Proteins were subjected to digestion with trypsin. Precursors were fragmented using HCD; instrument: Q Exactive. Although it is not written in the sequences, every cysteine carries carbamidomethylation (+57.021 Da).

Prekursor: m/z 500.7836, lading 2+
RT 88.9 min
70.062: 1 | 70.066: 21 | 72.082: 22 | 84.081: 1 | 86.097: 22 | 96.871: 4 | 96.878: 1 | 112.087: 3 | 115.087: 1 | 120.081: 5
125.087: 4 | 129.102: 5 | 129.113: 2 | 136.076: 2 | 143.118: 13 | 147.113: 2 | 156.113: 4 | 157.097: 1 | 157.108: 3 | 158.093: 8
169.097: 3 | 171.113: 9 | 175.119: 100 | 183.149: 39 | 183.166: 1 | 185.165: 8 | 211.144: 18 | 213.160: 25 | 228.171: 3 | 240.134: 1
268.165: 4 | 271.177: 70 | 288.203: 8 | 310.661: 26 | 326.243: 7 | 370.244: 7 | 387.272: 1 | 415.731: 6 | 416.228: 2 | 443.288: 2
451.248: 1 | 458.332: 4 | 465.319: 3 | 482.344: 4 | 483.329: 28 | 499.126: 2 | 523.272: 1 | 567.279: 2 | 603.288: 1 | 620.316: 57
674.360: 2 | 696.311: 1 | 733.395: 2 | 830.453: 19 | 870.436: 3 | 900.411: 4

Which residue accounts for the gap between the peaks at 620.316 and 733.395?
Gap: 113.079 | Match: leucine or isoleucine (L/I) | Residue mass: 113.084

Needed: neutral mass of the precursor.
The value is 999.553 Da, the product of (m/z − 1.00728) and 2.

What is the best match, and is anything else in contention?
VAPIPQGYR
Chance of being right: 0.99
Next best: -

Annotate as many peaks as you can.
70.066: imm P | 72.082: imm V | 86.097: imm L/I | 112.087: imm R-NH3 | 129.113: imm R | 136.076: imm Y | 143.118: a2 | 157.108: y1-H2O | 158.093: y1-NH3 | 169.097: internal AP | 171.113: b2 | 175.119: y1 | 183.149: internal PI-CO | 211.144: internal PI | 268.165: b3 | 310.661: y5^2 | 415.731: y7^2 | 451.248: y8^2 | 603.288: y5-NH3 | 620.316: y5 | 733.395: y6 | 830.453: y7

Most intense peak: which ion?
The signal at m/z 175.119 is annotated y1: the last residue (R), charge 1+.

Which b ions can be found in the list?
b2 and b3.

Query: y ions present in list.
y1, y5, y6, y7 and y8.

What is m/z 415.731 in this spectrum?
At m/z 415.731: y7^2, corresponding to the last 7 residues (PIPQGYR), charge 2+.